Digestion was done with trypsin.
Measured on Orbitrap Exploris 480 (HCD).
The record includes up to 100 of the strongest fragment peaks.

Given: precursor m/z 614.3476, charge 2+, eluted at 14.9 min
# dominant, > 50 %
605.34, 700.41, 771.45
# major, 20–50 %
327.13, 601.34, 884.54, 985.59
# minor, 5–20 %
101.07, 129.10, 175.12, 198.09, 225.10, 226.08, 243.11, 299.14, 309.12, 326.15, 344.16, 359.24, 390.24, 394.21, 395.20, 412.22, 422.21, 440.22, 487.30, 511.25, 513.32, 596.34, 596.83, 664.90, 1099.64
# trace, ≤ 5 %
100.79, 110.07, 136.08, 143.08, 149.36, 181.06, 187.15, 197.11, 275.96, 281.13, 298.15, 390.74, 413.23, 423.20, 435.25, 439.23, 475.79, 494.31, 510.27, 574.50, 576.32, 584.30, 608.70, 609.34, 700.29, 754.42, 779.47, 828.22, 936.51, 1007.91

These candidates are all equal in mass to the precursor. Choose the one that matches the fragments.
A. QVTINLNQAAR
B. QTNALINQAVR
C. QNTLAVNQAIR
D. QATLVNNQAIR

C.

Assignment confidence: very strong
Identified fragments: 101.07 is a1 | 175.12 is y1 | 225.10 is b2-H2O | 226.08 is b2-NH3 | 243.11 is b2 | 326.15 is b3-H2O | 327.13 is b3-NH3 | 344.16 is b3 | 359.24 is y3 | 439.23 is b4-H2O | 440.22 is b4-NH3 | 487.30 is y4 | 510.27 is b5-H2O | 511.25 is b5-NH3 | 601.34 is y5 | 605.34 is precursor-H2O 2+ | 609.34 is b6-H2O | 700.41 is y6 | 754.42 is y7-NH3 | 771.45 is y7 | 884.54 is y8 | 985.59 is y9 | 1099.64 is y10